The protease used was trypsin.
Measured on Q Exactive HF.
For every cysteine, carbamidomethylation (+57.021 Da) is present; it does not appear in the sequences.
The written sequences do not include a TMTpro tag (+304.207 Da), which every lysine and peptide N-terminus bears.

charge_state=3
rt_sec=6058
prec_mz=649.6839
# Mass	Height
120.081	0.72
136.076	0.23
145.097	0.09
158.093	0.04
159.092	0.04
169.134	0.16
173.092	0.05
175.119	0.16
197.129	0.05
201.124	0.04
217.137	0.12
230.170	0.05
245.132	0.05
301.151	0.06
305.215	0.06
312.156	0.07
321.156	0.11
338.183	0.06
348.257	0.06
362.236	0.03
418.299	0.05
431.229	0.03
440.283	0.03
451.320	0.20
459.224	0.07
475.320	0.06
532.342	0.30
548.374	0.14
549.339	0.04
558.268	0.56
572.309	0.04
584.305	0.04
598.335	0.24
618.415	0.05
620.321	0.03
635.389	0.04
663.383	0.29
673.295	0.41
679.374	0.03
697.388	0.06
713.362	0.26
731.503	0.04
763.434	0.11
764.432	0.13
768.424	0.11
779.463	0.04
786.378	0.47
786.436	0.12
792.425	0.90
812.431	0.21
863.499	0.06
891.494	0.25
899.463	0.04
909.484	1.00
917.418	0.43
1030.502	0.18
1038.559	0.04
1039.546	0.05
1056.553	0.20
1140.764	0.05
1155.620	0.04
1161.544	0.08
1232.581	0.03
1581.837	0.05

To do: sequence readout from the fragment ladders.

Precursor m/z 649.6839 at 3+ works out to 1946.030 Da neutral mass.

The y series goes from the C-terminus, and its starting value is water plus a proton (19.018):
y1 175.119: +156.101 = R
y2 338.183: +163.064 = Y
y4 598.335: +260.152 = perhaps F + L/I (order unknown)
y5 713.362: +115.027 = D
y6 812.431: +99.069 = V
y7 909.484: +97.053 = P
y8 1056.553: +147.069 = F
y9 1155.620: +99.067 = V
Beyond the last y ion, up to the whole peptide (MH+): 791.42 = a gap, not read here

The b ions, taken from the N-terminus, build up from a proton (1.007):
b1 362.236: +361.229 = G with the terminal +304.21
b2 475.320: +113.084 = L/I
b3 532.342: +57.022 = G
b4 663.383: +131.041 = M
b5 792.425: +129.042 = E
b6 891.494: +99.069 = V
b7 1038.559: +147.065 = F

So far the sequence reads GLGMEVFPVD(260.152 Da)YR, with masses in place of the unread parts. L stands for leucine or isoleucine, which have the same mass.

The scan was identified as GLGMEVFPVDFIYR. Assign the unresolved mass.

- FI: calculated 260.152, observed 260.152
Total: 1946.030 Da calculated, 1946.030 Da from the precursor.

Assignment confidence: near certain, 99%
Fragment ions:
* 120.08 = imm(F)
* 136.08 = imm(Y)
* 158.09 = y1-NH3
* 169.13 = internal PV-CO
* 175.12 = y1
* 197.13 = internal PV
* 305.22 = intact tag
* 312.16 = internal PVD
* 321.16 = y2-NH3
* 338.18 = y2
* 362.24 = b1
* 459.22 = internal FPVD
* 475.32 = b2
* 532.34 = b3
* 572.31 = internal PVDFI
* 598.34 = y4
* 635.39 = a4
* 663.38 = b4
* 713.36 = y5
* 764.43 = a5
* 792.43 = b5
* 812.43 = y6
* 863.50 = a6
* 891.49 = b6
* 909.48 = y7
* 1038.56 = b7
* 1056.55 = y8
* 1155.62 = y9